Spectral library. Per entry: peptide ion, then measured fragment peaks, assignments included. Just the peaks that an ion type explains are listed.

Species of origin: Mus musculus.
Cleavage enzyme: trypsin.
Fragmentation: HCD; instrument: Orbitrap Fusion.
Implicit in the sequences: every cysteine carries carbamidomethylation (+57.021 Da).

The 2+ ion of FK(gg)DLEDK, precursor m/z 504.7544
120.081 74 imm F
129.102 38 y1-H2O
130.086 21 y1-NH3
147.113 33 y1
201.123 7 DL-CO internal
229.118 8 DL internal
244.129 7 y2-H2O
245.113 3 y2-NH3
262.139 59 y2
301.148 3 b4-NH3²⁺
373.172 15 y3-H2O
374.194 4 b5²⁺
390.212 9 b2
391.181 15 y3
431.220 4 y6²⁺
471.257 4 K(gg)DL internal
473.190 3 DLED internal
486.256 10 y4-H2O
487.235 6 b3-H2O
496.237 4 precursor-NH3²⁺
600.299 7 K(gg)DLE internal
601.285 8 y5-H2O
602.278 3 y5-NH3
618.331 6 b4
619.293 100 y5
747.380 13 b5
844.406 3 y6-NH3
861.431 39 y6
Confidence in the match: almost certain, 98%

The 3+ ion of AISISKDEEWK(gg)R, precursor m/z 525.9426
157.133 100 a2
173.128 38 IS-CO internal
175.119 12 y1
185.129 22 b2
198.124 3 SK-H2O internal
201.124 13 IS internal
216.134 22 SK internal
254.150 3 b3-H2O
272.160 4 b3
288.154 2 SIS internal
313.150 2 SKD-H2O internal
331.161 4 SKD internal
417.257 8 y2
543.772 2 y7-H2O²⁺
544.266 3 y7-NH3²⁺
552.776 16 y7²⁺
587.284 5 y8-H2O²⁺
596.292 56 y8²⁺
603.336 19 y3
652.834 10 y9²⁺
687.345 9 y10-H2O²⁺
696.350 94 y10²⁺
732.380 15 y4
752.895 3 y11²⁺
843.405 3 y5-H2O
861.422 25 y5
958.432 2 y6-H2O
959.427 4 y6-NH3
976.449 61 y6
1104.545 10 y7
1173.556 3 y8-H2O
1174.570 3 y8-H2O iso1
1191.577 31 y8
Confidence in the match: almost certain, 99%

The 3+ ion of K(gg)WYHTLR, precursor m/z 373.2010
110.071 44 imm H
136.076 33 imm Y
158.093 9 y1-NH3
159.091 52 imm W
175.119 67 y1
187.144 8 TL-CO internal
197.128 22 TL-H2O internal
215.139 13 TL internal
239.114 9 HT internal
254.653 16 y4-H2O²⁺
263.658 36 y4²⁺
288.203 25 y2
301.127 20 YH internal
336.185 14 y5-H2O²⁺
389.250 76 y3
429.223 9 b2
429.717 38 y6-NH3²⁺
438.230 16 y6²⁺
487.206 9 WYH internal
508.299 20 y4-H2O
509.288 11 y4-NH3
526.309 92 y4
671.362 10 y5-H2O
689.373 100 y5
875.452 55 y6
Confidence in the match: almost certain, 99%

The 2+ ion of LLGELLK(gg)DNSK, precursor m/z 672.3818
129.102 3 y1-H2O
147.113 4 y1
159.076 3 GE-CO internal
171.113 4 LG internal
187.071 8 GE internal
199.180 70 a2
227.175 25 b2
234.144 6 y2
243.134 3 EL internal
284.197 11 b3
300.155 27 LGE internal
331.161 2 y3-NH3
348.187 10 y3
356.227 2 LK(gg) internal
358.172 3 K(gg)D internal
385.245 9 a4
409.723 3 y6²⁺
413.238 18 b4
446.189 2 y4-NH3
463.214 26 y4
466.266 5 y7²⁺
469.313 3 LLK(gg) internal
471.255 2 LK(gg)D internal
498.329 4 a5
521.783 2 y8-H2O²⁺
526.323 5 b5
550.293 2 y9-H2O²⁺
615.837 3 y10²⁺
688.328 6 y5-NH3
705.352 52 y5
800.426 3 y6-H2O
801.412 4 y6-NH3
818.437 55 y6
913.507 2 y7-H2O
914.492 3 y7-NH3
931.521 42 y7
1042.547 2 y8-H2O
1060.562 13 y8
1099.576 8 y9-H2O
1100.564 10 y9-NH3
1117.584 100 y9
1230.667 11 y10
Confidence in the match: almost certain, 99%